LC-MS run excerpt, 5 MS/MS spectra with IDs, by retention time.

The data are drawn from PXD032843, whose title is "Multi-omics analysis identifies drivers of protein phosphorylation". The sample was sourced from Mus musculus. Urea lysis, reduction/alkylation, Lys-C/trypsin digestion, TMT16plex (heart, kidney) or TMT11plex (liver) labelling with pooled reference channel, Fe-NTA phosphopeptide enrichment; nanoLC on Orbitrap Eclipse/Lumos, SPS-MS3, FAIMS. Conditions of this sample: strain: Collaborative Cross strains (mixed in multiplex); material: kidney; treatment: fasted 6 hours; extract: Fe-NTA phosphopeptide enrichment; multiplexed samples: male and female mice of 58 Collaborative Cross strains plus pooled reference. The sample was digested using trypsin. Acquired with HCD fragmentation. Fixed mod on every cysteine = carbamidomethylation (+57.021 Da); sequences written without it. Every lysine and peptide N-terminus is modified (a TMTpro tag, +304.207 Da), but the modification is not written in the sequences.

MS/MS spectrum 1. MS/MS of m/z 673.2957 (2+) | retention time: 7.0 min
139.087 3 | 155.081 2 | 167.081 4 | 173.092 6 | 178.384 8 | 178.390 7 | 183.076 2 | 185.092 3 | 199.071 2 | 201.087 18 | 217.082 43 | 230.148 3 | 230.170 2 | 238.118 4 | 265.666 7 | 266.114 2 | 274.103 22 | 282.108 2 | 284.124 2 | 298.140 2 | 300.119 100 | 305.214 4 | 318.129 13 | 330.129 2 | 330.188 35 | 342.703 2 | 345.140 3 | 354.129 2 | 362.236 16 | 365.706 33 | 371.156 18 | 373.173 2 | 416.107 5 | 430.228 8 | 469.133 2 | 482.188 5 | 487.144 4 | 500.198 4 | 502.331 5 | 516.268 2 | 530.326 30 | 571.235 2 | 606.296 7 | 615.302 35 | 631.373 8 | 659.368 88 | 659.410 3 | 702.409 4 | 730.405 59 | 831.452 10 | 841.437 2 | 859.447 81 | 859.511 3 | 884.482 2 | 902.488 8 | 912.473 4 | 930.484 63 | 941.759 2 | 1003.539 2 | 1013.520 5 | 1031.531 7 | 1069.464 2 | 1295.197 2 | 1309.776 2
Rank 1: GPAEAEATT(ph)D
Reliability: almost certain
Other contenders: none found
Modified residues: phosphorylation on T9
Calculated monoisotopic mass: 1344.5771 Da
Mass error: -0.2 ppm
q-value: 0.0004
Precursor neutral mass: 1344.577 Da
What each peak is:
139.087 3 (unknown) | 155.081 2 (AT-H2O internal) | 167.081 4 (unknown) | 173.092 6 (AT internal) | 178.384 8 (unknown) | 178.390 7 (unknown) | 183.076 2 (AE-H2O internal) | 185.092 3 (unknown) | 199.071 2 (unknown) | 201.087 18 (AE internal) | 217.082 43 (y2-H3PO4+) | 230.148 3 (unknown) | 230.170 2 (unknown) | 238.118 4 (unknown) | 265.666 7 (unknown) | 266.114 2 (unknown) | 274.103 22 (unknown) | 282.108 2 (unknown) | 284.124 2 (unknown) | 298.140 2 (PAE internal) | 300.119 100 (unknown) | 305.214 4 (whole tag) | 318.129 13 (y3-H3PO4+) | 330.129 2 (EAE internal) | 330.188 35 (unknown) | 342.703 2 (unknown) | 345.140 3 (unknown) | 354.129 2 (unknown) | 362.236 16 (b1+) | 365.706 33 (unknown) | 371.156 18 (unknown) | 373.173 2 (AEAT internal) | 416.107 5 (y3+) | 430.228 8 (unknown) | 469.133 2 (y4-H2O+) | 482.188 5 (unknown) | 487.144 4 (y4+) | 500.198 4 (unknown) | 502.331 5 (a3+) | 516.268 2 (unknown) | 530.326 30 (b3+) | 571.235 2 (unknown) | 606.296 7 (unknown) | 615.302 35 (unknown) | 631.373 8 (a4+) | 659.368 88 (b4+) | 659.410 3 (unknown) | 702.409 4 (a5+) | 730.405 59 (b5+) | 831.452 10 (a6+) | 841.437 2 (b6-H2O+) | 859.447 81 (b6+) | 859.511 3 (unknown) | 884.482 2 (unknown) | 902.488 8 (a7+) | 912.473 4 (b7-H2O+) | 930.484 63 (b7+) | 941.759 2 (unknown) | 1003.539 2 (a8+) | 1013.520 5 (b8-H2O+) | 1031.531 7 (b8+) | 1069.464 2 (unknown) | 1295.197 2 (unknown) | 1309.776 2 (unknown)

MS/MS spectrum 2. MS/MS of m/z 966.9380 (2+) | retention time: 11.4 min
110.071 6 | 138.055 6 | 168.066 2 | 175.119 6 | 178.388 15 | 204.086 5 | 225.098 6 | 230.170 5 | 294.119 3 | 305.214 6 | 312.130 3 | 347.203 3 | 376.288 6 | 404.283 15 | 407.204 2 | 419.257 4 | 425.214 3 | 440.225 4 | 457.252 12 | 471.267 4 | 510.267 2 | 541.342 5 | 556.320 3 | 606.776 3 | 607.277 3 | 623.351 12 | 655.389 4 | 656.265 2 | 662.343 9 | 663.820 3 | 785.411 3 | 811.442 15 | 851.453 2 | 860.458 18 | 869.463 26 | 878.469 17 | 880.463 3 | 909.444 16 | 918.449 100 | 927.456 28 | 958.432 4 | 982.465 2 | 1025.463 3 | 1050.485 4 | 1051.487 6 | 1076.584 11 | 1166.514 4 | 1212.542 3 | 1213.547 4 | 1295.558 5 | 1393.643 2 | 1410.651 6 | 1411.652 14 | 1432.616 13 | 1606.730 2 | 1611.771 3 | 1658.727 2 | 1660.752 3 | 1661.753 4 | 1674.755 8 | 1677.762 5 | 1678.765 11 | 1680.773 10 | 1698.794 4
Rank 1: VHEDS(ph)ENDLYATR
Reliability: highly likely
Other contenders: none found
Modified residues: phosphorylation on S5
Calculated monoisotopic mass: 1931.8587 Da
Mass error: +1.4 ppm
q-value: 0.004
Precursor neutral mass: 1931.861 Da
What each peak is:
110.071 6 (H immonium) | 138.055 6 (unknown) | 168.066 2 (unknown) | 175.119 6 (y1+) | 178.388 15 (unknown) | 204.086 5 (unknown) | 225.098 6 (unknown) | 230.170 5 (unknown) | 294.119 3 (unknown) | 305.214 6 (whole tag) | 312.130 3 (unknown) | 347.203 3 (y3+) | 376.288 6 (a1+) | 404.283 15 (b1+) | 407.204 2 (unknown) | 419.257 4 (unknown) | 425.214 3 (unknown) | 440.225 4 (unknown) | 457.252 12 (unknown) | 471.267 4 (unknown) | 510.267 2 (y4+) | 541.342 5 (b2+) | 556.320 3 (unknown) | 606.776 3 (b8-H3PO4++) | 607.277 3 (b8-H3PO4++ isotope) | 623.351 12 (y5+) | 655.389 4 (unknown) | 656.265 2 (unknown) | 662.343 9 (unknown) | 663.820 3 (unknown) | 785.411 3 (b4+) | 811.442 15 (unknown) | 851.453 2 (unknown) | 860.458 18 (unknown) | 869.463 26 (unknown) | 878.469 17 (unknown) | 880.463 3 (unknown) | 909.444 16 (unknown) | 918.449 100 (unknown) | 927.456 28 (unknown) | 958.432 4 (precursor-NH3++) | 982.465 2 (unknown) | 1025.463 3 (unknown) | 1050.485 4 (y9-H3PO4+) | 1051.487 6 (unknown) | 1076.584 11 (unknown) | 1166.514 4 (unknown) | 1212.542 3 (b8-H3PO4+) | 1213.547 4 (b8-H3PO4+ isotope) | 1295.558 5 (unknown) | 1393.643 2 (unknown) | 1410.651 6 (unknown) | 1411.652 14 (unknown) | 1432.616 13 (unknown) | 1606.730 2 (unknown) | 1611.771 3 (unknown) | 1658.727 2 (unknown) | 1660.752 3 (unknown) | 1661.753 4 (unknown) | 1674.755 8 (unknown) | 1677.762 5 (unknown) | 1678.765 11 (unknown) | 1680.773 10 (unknown) | 1698.794 4 (unknown)

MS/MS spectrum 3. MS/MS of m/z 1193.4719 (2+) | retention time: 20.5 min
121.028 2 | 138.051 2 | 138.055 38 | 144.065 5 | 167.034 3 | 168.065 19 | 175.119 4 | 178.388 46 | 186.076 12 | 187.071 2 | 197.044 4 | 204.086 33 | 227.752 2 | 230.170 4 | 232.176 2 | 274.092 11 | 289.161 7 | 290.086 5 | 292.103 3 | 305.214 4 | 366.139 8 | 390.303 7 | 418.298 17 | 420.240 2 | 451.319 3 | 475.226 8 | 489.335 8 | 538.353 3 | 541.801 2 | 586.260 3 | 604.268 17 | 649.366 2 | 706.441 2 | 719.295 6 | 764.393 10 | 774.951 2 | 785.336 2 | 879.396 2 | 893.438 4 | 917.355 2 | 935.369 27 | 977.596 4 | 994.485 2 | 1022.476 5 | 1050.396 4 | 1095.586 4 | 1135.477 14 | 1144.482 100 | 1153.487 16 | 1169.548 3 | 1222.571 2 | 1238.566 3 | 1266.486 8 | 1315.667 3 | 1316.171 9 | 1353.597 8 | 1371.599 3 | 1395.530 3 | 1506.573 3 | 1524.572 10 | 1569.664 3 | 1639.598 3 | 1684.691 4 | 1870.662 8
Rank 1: IACDEEFS(ph)DSEDEGEGGR
Reliability: almost certain
Other contenders: none found
Modified residues: phosphorylation on S8
Calculated monoisotopic mass: 2384.9276 Da
Mass error: +0.7 ppm
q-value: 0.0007
Precursor neutral mass: 2384.929 Da
What each peak is:
121.028 2 (unknown) | 138.051 2 (unknown) | 138.055 38 (unknown) | 144.065 5 (unknown) | 167.034 3 (unknown) | 168.065 19 (unknown) | 175.119 4 (y1+) | 178.388 46 (unknown) | 186.076 12 (unknown) | 187.071 2 (EG internal) | 197.044 4 (unknown) | 204.086 33 (unknown) | 227.752 2 (unknown) | 230.170 4 (unknown) | 232.176 2 (unknown) | 274.092 11 (unknown) | 289.161 7 (y3+) | 290.086 5 (unknown) | 292.103 3 (unknown) | 305.214 4 (whole tag) | 366.139 8 (unknown) | 390.303 7 (a1+) | 418.298 17 (b1+) | 420.240 2 (unknown) | 451.319 3 (unknown) | 475.226 8 (y5+) | 489.335 8 (b2+) | 538.353 3 (unknown) | 541.801 2 (unknown) | 586.260 3 (y6-H2O+) | 604.268 17 (y6+) | 649.366 2 (b3+) | 706.441 2 (unknown) | 719.295 6 (y7+) | 764.393 10 (b4+) | 774.951 2 (unknown) | 785.336 2 (unknown) | 879.396 2 (unknown) | 893.438 4 (b5+) | 917.355 2 (y9-H2O+) | 935.369 27 (y9+) | 977.596 4 (unknown) | 994.485 2 (a6+) | 1022.476 5 (b6+) | 1050.396 4 (y10+) | 1095.586 4 (unknown) | 1135.477 14 (unknown) | 1144.482 100 (precursor-H3PO4++) | 1153.487 16 (unknown) | 1169.548 3 (b7+) | 1222.571 2 (unknown) | 1238.566 3 (b8-H3PO4+) | 1266.486 8 (y12-H3PO4+) | 1315.667 3 (unknown) | 1316.171 9 (unknown) | 1353.597 8 (b9-H3PO4+) | 1371.599 3 (unknown) | 1395.530 3 (y13-H3PO4+) | 1506.573 3 (unknown) | 1524.572 10 (y14-H3PO4+) | 1569.664 3 (b11-H3PO4+) | 1639.598 3 (y15-H3PO4+) | 1684.691 4 (b12-H3PO4+) | 1870.662 8 (y17-H3PO4+)

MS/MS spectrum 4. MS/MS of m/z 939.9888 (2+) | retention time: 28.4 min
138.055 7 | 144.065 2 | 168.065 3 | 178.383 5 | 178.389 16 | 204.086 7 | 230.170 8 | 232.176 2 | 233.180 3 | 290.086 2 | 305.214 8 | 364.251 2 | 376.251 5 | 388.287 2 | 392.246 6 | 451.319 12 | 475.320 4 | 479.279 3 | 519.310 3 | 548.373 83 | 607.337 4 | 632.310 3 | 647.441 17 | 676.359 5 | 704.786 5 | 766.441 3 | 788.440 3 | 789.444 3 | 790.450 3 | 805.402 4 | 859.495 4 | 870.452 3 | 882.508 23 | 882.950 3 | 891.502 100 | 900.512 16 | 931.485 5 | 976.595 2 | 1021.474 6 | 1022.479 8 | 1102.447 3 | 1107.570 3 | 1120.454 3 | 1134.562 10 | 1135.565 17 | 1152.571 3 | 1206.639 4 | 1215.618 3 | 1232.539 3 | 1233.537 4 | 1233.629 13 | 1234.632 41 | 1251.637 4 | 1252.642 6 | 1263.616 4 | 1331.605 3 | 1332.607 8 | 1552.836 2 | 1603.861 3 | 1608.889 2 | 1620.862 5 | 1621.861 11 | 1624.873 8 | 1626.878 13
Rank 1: SSQS(ph)ESEIVPK
Reliability: highly likely
Other contenders: none found
Modified residues: phosphorylation on S4
Calculated monoisotopic mass: 1877.9633 Da
Mass error: -0.1 ppm
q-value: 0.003
Precursor neutral mass: 1877.963 Da
What each peak is:
138.055 7 (unknown) | 144.065 2 (unknown) | 168.065 3 (unknown) | 178.383 5 (unknown) | 178.389 16 (unknown) | 204.086 7 (unknown) | 230.170 8 (unknown) | 232.176 2 (unknown) | 233.180 3 (unknown) | 290.086 2 (unknown) | 305.214 8 (whole tag) | 364.251 2 (a1+) | 376.251 5 (unknown) | 388.287 2 (unknown) | 392.246 6 (b1+) | 451.319 12 (y1+) | 475.320 4 (unknown) | 479.279 3 (b2+) | 519.310 3 (unknown) | 548.373 83 (y2+) | 607.337 4 (b3+) | 632.310 3 (unknown) | 647.441 17 (y3+) | 676.359 5 (b4-H3PO4+) | 704.786 5 (unknown) | 766.441 3 (unknown) | 788.440 3 (unknown) | 789.444 3 (unknown) | 790.450 3 (unknown) | 805.402 4 (b5-H3PO4+) | 859.495 4 (unknown) | 870.452 3 (unknown) | 882.508 23 (unknown) | 882.950 3 (unknown) | 891.502 100 (unknown) | 900.512 16 (unknown) | 931.485 5 (unknown) | 976.595 2 (y6+) | 1021.474 6 (b7-H3PO4+) | 1022.479 8 (unknown) | 1102.447 3 (unknown) | 1107.570 3 (unknown) | 1120.454 3 (unknown) | 1134.562 10 (b8-H3PO4+) | 1135.565 17 (unknown) | 1152.571 3 (unknown) | 1206.639 4 (unknown) | 1215.618 3 (unknown) | 1232.539 3 (b8+) | 1233.537 4 (b8+ isotope) | 1233.629 13 (b9-H3PO4+) | 1234.632 41 (unknown) | 1251.637 4 (unknown) | 1252.642 6 (unknown) | 1263.616 4 (unknown) | 1331.605 3 (b9+) | 1332.607 8 (unknown) | 1552.836 2 (unknown) | 1603.861 3 (unknown) | 1608.889 2 (unknown) | 1620.862 5 (unknown) | 1621.861 11 (unknown) | 1624.873 8 (unknown) | 1626.878 13 (unknown)

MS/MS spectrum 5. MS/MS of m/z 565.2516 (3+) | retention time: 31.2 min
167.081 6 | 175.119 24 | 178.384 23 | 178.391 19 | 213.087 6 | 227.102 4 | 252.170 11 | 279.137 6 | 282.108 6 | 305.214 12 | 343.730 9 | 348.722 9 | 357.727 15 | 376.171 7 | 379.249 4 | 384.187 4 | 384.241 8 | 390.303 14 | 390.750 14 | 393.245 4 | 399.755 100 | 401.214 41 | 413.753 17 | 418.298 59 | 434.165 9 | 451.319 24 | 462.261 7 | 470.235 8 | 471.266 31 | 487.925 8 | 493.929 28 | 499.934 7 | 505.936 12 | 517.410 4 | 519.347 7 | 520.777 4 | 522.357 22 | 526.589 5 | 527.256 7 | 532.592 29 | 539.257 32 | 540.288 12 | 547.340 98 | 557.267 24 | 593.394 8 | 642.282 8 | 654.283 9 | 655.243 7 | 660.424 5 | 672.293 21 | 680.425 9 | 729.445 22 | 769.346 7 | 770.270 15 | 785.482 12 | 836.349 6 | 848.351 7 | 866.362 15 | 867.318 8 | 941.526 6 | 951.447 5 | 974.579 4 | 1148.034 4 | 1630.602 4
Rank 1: LEIS(ph)PDSS(ph)PER
Reliability: highly likely
Other contenders: none found
Modified residues: phosphorylation on S4 and phosphorylation on S8
Calculated monoisotopic mass: 1692.7334 Da
Mass error: -0.2 ppm
Precursor neutral mass: 1692.733 Da
What each peak is:
167.081 6 (unknown) | 175.119 24 (y1+) | 178.384 23 (unknown) | 178.391 19 (unknown) | 213.087 6 (PD internal) | 227.102 4 (PE internal) | 252.170 11 (unknown) | 279.137 6 (y5-H3PO4++) | 282.108 6 (unknown) | 305.214 12 (whole tag) | 343.730 9 (unknown) | 348.722 9 (unknown) | 357.727 15 (unknown) | 376.171 7 (unknown) | 379.249 4 (unknown) | 384.187 4 (y3-NH3+) | 384.241 8 (unknown) | 390.303 14 (a1+) | 390.750 14 (unknown) | 393.245 4 (unknown) | 399.755 100 (unknown) | 401.214 41 (y3+) | 413.753 17 (unknown) | 418.298 59 (b1+) | 434.165 9 (y7++) | 451.319 24 (unknown) | 462.261 7 (unknown) | 470.235 8 (y4-H3PO4+) | 471.266 31 (unknown) | 487.925 8 (unknown) | 493.929 28 (unknown) | 499.934 7 (unknown) | 505.936 12 (unknown) | 517.410 4 (unknown) | 519.347 7 (a2+) | 520.777 4 (unknown) | 522.357 22 (unknown) | 526.589 5 (unknown) | 527.256 7 (unknown) | 532.592 29 (precursor-H3PO4+++) | 539.257 32 (unknown) | 540.288 12 (unknown) | 547.340 98 (b2+) | 557.267 24 (y5-H3PO4+) | 593.394 8 (unknown) | 642.282 8 (unknown) | 654.283 9 (unknown) | 655.243 7 (y5+) | 660.424 5 (b3+) | 672.293 21 (y6-H3PO4+) | 680.425 9 (unknown) | 729.445 22 (b4-H3PO4+) | 769.346 7 (y7-H3PO4+) | 770.270 15 (y6+) | 785.482 12 (unknown) | 836.349 6 (unknown) | 848.351 7 (unknown) | 866.362 15 (unknown) | 867.318 8 (y7+) | 941.526 6 (b6-H3PO4+) | 951.447 5 (unknown) | 974.579 4 (unknown) | 1148.034 4 (unknown) | 1630.602 4 (unknown)